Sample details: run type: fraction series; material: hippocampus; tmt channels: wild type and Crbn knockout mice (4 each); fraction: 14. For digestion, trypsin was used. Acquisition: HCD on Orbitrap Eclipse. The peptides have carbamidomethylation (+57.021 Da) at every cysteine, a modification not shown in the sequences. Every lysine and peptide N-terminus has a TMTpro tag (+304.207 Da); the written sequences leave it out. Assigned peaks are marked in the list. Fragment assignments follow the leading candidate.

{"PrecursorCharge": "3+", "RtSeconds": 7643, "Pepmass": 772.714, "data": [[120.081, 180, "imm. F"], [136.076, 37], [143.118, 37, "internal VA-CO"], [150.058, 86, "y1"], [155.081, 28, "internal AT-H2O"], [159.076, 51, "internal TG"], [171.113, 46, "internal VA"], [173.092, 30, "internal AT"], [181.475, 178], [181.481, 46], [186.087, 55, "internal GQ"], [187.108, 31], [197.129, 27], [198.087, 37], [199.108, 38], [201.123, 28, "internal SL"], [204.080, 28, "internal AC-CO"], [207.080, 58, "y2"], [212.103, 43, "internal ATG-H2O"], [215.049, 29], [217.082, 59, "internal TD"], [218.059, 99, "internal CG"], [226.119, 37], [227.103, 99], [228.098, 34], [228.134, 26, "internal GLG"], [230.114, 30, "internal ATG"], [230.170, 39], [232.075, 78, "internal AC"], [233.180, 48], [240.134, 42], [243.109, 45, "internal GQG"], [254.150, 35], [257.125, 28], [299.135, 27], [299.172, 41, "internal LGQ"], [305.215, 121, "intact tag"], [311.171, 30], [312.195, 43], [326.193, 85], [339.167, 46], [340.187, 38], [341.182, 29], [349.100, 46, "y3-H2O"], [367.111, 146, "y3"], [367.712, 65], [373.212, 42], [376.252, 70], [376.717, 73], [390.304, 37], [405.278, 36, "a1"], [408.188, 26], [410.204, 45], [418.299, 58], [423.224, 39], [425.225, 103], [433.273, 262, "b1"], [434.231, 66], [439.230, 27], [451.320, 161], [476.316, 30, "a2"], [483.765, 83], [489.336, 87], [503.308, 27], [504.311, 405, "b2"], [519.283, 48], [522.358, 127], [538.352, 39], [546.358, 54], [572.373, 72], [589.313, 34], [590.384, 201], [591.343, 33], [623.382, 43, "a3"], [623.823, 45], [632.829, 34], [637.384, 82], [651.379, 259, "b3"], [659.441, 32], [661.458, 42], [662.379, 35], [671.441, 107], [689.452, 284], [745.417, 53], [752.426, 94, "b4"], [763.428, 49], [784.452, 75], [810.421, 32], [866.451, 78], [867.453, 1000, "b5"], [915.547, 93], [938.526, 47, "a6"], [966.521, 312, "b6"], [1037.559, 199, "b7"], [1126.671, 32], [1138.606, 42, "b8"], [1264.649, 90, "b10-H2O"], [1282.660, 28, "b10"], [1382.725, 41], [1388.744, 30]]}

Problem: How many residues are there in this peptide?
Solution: 21 residues.

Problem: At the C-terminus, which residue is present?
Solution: Methionine (M)

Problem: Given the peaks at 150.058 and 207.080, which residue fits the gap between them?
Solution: Gap of 57.022 observed, consistent with residue mass 57.021 for glycine (G).

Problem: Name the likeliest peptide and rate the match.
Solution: QAFTDVATGSLGQGLGAACGM
How sure: 0.99
Other candidates: none close